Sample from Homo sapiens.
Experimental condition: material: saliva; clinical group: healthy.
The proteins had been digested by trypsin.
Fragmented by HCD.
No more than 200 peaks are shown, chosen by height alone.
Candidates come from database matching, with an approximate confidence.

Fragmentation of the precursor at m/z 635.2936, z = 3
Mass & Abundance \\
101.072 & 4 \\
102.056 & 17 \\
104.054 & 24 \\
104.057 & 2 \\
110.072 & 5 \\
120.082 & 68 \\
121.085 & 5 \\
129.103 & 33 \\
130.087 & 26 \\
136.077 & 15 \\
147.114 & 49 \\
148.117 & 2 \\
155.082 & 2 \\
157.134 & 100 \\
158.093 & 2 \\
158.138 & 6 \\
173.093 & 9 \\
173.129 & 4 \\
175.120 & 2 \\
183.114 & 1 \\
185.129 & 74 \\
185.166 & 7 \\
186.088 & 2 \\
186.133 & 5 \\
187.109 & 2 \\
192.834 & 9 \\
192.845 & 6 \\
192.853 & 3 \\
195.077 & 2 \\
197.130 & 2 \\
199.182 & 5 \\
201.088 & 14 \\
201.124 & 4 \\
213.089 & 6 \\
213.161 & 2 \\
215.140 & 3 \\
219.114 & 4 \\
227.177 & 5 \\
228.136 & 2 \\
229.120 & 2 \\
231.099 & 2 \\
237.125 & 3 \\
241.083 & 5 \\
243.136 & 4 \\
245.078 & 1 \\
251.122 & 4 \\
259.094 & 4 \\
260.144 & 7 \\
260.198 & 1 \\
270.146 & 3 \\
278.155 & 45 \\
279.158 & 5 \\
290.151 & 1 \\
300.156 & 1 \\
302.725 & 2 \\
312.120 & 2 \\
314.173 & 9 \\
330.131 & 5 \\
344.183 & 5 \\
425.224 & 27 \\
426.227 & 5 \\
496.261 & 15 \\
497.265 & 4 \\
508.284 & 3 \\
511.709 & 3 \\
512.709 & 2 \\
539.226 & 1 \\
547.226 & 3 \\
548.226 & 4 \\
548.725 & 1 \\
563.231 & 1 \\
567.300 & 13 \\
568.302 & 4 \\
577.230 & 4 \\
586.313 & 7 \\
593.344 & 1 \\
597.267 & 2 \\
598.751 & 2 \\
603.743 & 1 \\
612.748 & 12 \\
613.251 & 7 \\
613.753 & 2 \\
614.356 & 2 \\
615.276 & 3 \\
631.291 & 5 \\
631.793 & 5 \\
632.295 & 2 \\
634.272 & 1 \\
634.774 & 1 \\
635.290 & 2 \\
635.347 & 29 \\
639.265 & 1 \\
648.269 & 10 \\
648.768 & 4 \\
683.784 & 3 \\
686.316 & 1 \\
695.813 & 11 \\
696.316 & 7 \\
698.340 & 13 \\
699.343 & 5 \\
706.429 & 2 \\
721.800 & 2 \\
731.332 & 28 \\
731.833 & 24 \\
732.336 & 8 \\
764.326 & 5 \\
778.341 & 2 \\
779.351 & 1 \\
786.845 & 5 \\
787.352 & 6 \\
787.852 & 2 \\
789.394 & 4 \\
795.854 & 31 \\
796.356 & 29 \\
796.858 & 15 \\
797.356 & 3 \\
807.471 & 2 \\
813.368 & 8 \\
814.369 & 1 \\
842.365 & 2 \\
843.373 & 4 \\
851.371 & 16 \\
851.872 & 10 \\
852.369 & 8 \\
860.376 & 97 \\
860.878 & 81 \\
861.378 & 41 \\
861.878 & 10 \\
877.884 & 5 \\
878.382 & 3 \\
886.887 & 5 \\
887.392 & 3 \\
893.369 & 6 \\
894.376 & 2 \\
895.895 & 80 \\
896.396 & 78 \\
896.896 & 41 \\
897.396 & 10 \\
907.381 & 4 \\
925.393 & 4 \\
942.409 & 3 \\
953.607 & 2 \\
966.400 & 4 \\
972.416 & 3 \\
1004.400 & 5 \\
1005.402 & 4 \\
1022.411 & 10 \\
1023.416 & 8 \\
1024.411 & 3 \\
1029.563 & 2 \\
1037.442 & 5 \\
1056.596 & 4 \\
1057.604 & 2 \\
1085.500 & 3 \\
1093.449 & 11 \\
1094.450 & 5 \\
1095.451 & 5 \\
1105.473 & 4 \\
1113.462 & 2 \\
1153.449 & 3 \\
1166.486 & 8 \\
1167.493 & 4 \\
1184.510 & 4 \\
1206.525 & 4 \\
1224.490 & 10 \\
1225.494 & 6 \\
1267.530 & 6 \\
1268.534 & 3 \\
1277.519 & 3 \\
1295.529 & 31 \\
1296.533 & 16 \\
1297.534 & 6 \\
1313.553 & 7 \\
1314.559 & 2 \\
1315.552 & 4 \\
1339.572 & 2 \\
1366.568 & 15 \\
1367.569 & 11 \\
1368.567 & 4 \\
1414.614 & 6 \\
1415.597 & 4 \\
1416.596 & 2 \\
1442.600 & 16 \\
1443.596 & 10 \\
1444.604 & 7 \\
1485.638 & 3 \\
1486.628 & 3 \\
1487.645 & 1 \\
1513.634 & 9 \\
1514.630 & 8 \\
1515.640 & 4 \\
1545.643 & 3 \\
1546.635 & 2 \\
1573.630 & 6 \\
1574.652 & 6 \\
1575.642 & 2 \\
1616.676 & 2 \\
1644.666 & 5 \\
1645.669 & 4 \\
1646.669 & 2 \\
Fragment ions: 102.056 [E immonium], 104.054 [M immonium], 120.082 [F immonium], 121.085 [F immonium iso1], 129.103 [y1-H2O+], 130.087 [y1-NH3+], 136.077 [Y immonium], 147.114 [y1+], 148.117 [y1+ iso1], 157.134 [a2+], 158.138 [a2+ iso1], 173.093 [int. AE-CO], 185.129 [b2+], 186.133 [b2+ iso1], 201.088 [int. AE], 219.114 [int. AF], 231.099 [int. EQ[+0.9840]-CO], 241.083 [int. EQ[+0.9840]-H2O], 245.078 [int. ED], 259.094 [int. EQ[+0.9840]], 260.144 [y2-H2O+], 278.155 [y2+], 279.158 [y2+ iso1], 290.151 [int. AAF], 312.120 [int. AEQ[+0.9840]-H2O], 314.173 [b3+], 330.131 [int. AEQ[+0.9840]], 425.224 [y3+], 426.227 [y3+ iso1], 496.261 [y4+], 497.265 [y4+ iso1], 567.300 [y5+], 568.302 [y5+ iso1], 631.291 [y10++], 631.793 [y10++ iso1], 632.295 [y10++ iso2], 635.290 [precursor+++], 695.813 [y11++], 696.316 [y11++ iso1], 698.340 [y6+], 699.343 [y6+ iso1], 731.332 [y12++], 731.833 [y12++ iso1], 732.336 [y12++ iso2], 786.845 [y13-H2O++], 787.352 [y13-H2O++ iso1], 787.852 [y13-H2O++ iso2], 795.854 [y13++], 796.356 [y13++ iso1], 796.858 [y13++ iso2], 797.356 [y13++ iso3], 813.368 [y7+], 814.369 [y7+ iso1], 851.371 [y14-H2O++], 851.872 [y14-H2O++ iso1], 852.369 [y14-H2O++ iso2], 860.376 [y14++], 860.878 [y14++ iso1], 861.378 [y14++ iso2], 861.878 [y14++ iso3], 886.887 [y15-H2O++], 887.392 [y15-H2O++ iso1], 895.895 [y15++], 896.396 [y15++ iso1], 896.896 [y15++ iso2], 897.396 [y15++ iso3], 925.393 [y8-NH3+], 942.409 [y8+], 1105.473 [y9+], 1206.525 [b10+]
Suggested sequence: LAEQ[+0.9840]AERYEDMAAFMK
Confidence in the match: secure, 99%
Mods: deamidation on Q4; Molecular formula: C82H126N20O28S2; Precursor error: +5.1 ppm; Intensity explained: 69%; Cleavages seen: 15 of 15; Source protein: 14-3-3 protein sigma (SFN, P31947); Location: 12-27; Measured neutral mass: 1902.859 Da